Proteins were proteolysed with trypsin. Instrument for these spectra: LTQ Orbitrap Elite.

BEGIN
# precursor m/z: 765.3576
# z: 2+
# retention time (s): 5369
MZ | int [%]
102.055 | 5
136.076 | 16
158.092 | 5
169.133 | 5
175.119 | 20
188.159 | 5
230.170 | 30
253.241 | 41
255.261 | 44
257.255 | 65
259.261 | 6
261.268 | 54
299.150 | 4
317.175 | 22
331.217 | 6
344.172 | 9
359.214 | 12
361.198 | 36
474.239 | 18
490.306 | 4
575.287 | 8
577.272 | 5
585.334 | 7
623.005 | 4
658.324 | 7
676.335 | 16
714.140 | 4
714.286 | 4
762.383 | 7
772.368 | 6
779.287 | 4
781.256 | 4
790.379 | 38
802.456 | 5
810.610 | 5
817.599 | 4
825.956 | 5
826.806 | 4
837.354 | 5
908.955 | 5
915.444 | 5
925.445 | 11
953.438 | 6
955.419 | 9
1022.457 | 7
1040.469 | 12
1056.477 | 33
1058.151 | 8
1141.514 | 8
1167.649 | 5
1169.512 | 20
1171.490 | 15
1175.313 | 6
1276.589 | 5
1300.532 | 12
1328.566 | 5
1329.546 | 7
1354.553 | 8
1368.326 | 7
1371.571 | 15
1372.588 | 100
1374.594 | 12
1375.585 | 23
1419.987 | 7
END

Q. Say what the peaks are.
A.
| m/z | ion |
|---|---|
| 175.119 | y1 |
| 361.198 | y2 |
| 577.272 | y4 |
| 955.419 | y7 |
| 1056.477 | y8 |
| 1171.490 | y9 |
| 359.214 | b1 |
| 474.239 | b2 |
| 575.287 | b3 |
| 676.335 | b4 |
| 790.379 | b5 |
| 953.438 | b6 |
| 1040.469 | b7 |
| 1169.512 | b8 |
| 158.092 | y1-NH3 |
| 344.172 | y2-NH3 |
| 837.354 | y6-NH3 |
| 658.324 | b4-H2O |
| 772.368 | b5-H2O |
| 1022.457 | b7-H2O |
| 331.217 | a1 |
| 762.383 | a5 |
| 925.445 | a6 |
| 1141.514 | a8 |
| 102.055 | immonium E |
| 136.076 | immonium Y |
| 230.170 | cleaved tag |

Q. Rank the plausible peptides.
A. (tmt)-EDTTNYSEWR
Probability correct: 99%
Other candidates: none close

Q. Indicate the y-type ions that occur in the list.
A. y1, y2, y4, y7, y8 and y9.

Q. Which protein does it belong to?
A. Dimethylargininase (MGAL_10B057303, A0A8B6D255), residues 292 to 301.

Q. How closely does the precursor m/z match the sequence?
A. Expected m/z 765.3571; deviation +0.6 ppm.